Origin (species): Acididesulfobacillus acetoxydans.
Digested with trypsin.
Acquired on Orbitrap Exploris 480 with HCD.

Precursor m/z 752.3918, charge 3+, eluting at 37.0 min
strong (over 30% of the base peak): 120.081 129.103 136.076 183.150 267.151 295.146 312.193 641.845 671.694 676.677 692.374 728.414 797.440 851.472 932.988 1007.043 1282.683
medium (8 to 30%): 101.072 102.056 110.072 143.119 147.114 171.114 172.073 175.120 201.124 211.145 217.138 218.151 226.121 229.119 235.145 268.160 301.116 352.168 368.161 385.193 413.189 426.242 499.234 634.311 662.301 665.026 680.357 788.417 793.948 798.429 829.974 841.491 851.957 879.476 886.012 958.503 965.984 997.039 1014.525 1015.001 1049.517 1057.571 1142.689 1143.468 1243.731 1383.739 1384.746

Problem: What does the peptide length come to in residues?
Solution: Residue count: 19.

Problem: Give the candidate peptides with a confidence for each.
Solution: FFFGYPITPQSELPHYLAK (0.99)

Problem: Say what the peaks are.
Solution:
m/z 101.072: Q immonium
m/z 102.056: E immonium
m/z 110.072: H immonium
m/z 120.081: F immonium
m/z 129.103: y1-H2O
m/z 136.076: Y immonium
m/z 147.114: y1
m/z 183.150: internal PI-CO
m/z 201.124: y2-NH3
m/z 211.145: internal PI
m/z 218.151: y2
m/z 226.121: internal PQ
m/z 267.151: a2
m/z 295.146: b2
m/z 312.193: internal PIT
m/z 352.168: internal FFG
m/z 368.161: internal FGY
m/z 499.234: b4
m/z 641.845: y11++
m/z 662.301: b5
m/z 692.374: y12++
m/z 728.414: y6
m/z 797.440: y14++
m/z 841.491: y7
m/z 1057.571: y9
m/z 1282.683: y11
m/z 1383.739: y12
m/z 1384.746: y12 M+1